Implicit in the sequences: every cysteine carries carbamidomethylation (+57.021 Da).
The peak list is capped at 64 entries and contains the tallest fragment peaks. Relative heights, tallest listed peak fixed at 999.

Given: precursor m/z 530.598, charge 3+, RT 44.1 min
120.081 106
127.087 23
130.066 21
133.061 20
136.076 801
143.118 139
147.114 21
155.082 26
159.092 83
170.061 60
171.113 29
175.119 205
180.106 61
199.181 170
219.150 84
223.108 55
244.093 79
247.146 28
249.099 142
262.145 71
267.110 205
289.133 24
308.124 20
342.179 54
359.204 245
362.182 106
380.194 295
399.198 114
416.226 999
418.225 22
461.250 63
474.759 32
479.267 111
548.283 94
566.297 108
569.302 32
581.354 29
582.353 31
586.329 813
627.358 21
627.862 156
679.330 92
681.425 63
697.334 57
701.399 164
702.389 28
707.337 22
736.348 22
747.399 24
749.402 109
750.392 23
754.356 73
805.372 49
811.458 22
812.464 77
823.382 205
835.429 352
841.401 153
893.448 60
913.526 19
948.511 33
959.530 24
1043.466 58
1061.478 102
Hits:
1. EHLVSMGSYGIGPSR (prob. 0.99)
Modified residues: none; Chemical formula: C68H108N20O22S; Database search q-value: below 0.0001; Species: Brucella abortus
Peak assignments:
* 175.119 = y1
* 359.204 = y3
* 180.106 = y3++
* 416.226 = y4
* 586.329 = y6
* 749.402 = y7
* 893.448 = y9
* 267.110 = b2
* 380.194 = b3
* 479.267 = b4
* 566.297 = b5
* 697.334 = b6
* 754.356 = b7
* 841.401 = b8
* 1061.478 = b10
* 342.179 = y3-NH3
* 399.198 = y4-NH3
* 569.302 = y6-NH3
* 249.099 = b2-H2O
* 362.182 = b3-H2O
* 461.250 = b4-H2O
* 548.283 = b5-H2O
* 679.330 = b6-H2O
* 736.348 = b7-H2O
* 823.382 = b8-H2O
* 1043.466 = b10-H2O
* 127.087 = internal GP-CO
* 143.118 = internal GI-CO
* 155.082 = internal GP
* 171.113 = internal GI
* 308.124 = internal GSY
* 136.076 = imm Y

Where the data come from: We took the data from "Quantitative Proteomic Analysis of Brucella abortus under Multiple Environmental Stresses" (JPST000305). The sample material stems from Brucella abortus. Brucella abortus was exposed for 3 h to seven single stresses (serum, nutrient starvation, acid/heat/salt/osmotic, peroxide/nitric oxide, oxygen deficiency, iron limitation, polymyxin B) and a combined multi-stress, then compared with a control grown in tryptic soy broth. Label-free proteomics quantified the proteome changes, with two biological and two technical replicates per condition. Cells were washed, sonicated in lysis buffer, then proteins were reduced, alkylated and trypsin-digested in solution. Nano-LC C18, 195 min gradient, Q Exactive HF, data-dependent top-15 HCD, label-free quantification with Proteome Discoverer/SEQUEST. Enzymatic digestion was performed using trypsin.